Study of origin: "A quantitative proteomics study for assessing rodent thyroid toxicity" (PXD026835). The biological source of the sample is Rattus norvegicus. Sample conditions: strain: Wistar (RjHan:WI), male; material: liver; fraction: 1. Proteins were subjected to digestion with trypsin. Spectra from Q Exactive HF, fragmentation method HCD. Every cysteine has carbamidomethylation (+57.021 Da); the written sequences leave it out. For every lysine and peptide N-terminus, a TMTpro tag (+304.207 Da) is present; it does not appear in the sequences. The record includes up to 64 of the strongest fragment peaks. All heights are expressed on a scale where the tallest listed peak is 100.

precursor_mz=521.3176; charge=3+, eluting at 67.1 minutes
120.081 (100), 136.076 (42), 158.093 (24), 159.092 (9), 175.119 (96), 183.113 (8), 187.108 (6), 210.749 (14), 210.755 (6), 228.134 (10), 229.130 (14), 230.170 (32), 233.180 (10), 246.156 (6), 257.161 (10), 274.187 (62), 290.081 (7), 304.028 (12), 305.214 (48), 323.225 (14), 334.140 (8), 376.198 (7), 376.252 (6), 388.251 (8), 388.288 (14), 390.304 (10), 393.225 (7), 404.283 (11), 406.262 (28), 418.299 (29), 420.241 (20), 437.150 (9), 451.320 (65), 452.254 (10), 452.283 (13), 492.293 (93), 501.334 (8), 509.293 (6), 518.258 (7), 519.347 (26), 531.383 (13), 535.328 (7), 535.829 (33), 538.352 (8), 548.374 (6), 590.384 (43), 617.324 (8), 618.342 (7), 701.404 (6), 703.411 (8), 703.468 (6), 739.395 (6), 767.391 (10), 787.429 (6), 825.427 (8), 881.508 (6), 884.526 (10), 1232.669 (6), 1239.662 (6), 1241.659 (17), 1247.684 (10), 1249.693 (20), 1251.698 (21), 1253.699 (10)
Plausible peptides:
  KFADVFAR	very high, 99%
Modifications: only the fixed ones
Error: +2.3 ppm
Explained intensity: 37%
Bonds covered: 5 of 7
Source protein: Alpha-methylacyl-CoA racemase (Amacr, P70473)
Residues: 270-277
Taxon: Rattus norvegicus
Precursor neutral mass: 1560.931 Da
Assigned peaks:
120.08 → imm(F)
158.09 → y1-NH3
175.12 → y1
229.13 → y2-NH3
246.16 → y2
305.21 → whole tag
334.14 → internal FAD
376.20 → y3-NH3
393.23 → y3
492.29 → y4
535.83 → b4²⁺
825.43 → y7